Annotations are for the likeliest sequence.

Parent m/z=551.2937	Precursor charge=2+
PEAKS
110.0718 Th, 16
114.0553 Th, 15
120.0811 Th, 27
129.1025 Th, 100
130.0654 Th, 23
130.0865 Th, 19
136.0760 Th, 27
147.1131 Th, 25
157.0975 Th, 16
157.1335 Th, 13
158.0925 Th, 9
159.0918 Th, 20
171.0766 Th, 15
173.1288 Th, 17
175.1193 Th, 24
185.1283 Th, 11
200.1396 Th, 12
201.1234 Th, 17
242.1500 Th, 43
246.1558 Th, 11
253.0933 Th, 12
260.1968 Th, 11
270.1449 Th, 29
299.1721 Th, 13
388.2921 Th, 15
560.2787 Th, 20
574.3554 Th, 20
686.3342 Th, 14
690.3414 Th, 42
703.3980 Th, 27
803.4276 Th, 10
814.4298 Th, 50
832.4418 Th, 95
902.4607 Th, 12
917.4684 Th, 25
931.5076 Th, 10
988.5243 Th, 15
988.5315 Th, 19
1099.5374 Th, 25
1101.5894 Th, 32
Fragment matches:
  147.1131 y1+ +K
  260.1968 y2+ +L
  388.2921 y3+ +K
  574.3554 y5+ +AD
  703.3980 y6+ +E
  832.4418 y7+ +E
  931.5076 y8+ +V
  988.5315 y9+ +G
  114.0553 b1+ +(ac)-A
  171.0766 b2+ +G
  270.1449 b3+ +V
  129.1025 y1-H2O+
  130.0865 y1-NH3+
  814.4298 y7-H2O+
  242.1500 a3+
  157.0975 int(GV)
Proposed peptides:
1. (ac)-AGVEEADKLK (99%)
Modified residues: acetylation on the N-terminus; Calculated mass: 1100.5714 Da; Share of listed intensity explained: 53%; Backbone bonds with an ion: 8 of 9; Observed mass: 1100.573 Da

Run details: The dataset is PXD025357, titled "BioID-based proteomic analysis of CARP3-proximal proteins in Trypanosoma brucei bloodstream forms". In terms of species, the sample is from Trypanosoma brucei. Experimental condition: material: cells; time: bloodstream form. The protease here was trypsin. The mass spectrometer used for acquisition was Q Exactive. Note that fragments of known charge are reported as if singly charged.